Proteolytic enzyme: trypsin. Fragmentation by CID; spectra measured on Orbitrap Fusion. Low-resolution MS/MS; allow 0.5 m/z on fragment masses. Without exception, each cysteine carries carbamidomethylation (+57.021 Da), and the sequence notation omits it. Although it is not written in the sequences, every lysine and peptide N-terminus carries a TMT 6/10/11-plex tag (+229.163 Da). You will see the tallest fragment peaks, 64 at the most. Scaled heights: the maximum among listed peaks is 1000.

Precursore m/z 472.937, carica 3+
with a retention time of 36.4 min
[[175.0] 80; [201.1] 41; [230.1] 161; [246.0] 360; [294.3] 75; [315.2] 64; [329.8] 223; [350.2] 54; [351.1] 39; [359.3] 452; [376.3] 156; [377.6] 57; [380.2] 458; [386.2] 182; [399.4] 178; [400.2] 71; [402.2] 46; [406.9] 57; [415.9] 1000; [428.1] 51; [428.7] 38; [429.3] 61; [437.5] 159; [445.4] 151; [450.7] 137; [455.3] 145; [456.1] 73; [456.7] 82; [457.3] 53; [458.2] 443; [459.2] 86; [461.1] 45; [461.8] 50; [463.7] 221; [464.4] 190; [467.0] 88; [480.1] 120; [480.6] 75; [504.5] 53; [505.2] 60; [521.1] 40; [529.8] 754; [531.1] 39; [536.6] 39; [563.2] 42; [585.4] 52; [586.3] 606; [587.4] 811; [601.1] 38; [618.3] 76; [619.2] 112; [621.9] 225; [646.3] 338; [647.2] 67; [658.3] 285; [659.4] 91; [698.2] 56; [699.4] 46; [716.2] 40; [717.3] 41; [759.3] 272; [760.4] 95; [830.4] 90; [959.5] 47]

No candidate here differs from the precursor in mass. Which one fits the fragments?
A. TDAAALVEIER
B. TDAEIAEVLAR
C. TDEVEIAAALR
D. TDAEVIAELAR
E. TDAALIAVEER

Option B.

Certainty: 99%
Labelled peaks:
y1 +R	175.0
y2 +A	246.0
y3 +L	359.3
y4 +V	458.2
y5 +E	587.4
y5²⁺	294.3
y6 +A	658.3
y6²⁺	329.8
y7²⁺ +I	386.2
y8²⁺ +E	450.7
b4	646.3
b5 +I	759.3
b5²⁺	380.2
b6 +A	830.4
b6²⁺	415.9
b7 +E	959.5
b7²⁺	480.1
b8²⁺ +V	529.8
b9²⁺ +L	586.3
b10²⁺ +A	621.9
b2-H2O	428.1
prec-H2O³⁺	467.0
y4 M+1	459.2
b4 M+1	647.2
y6 M+1	659.4
b5 M+1	760.4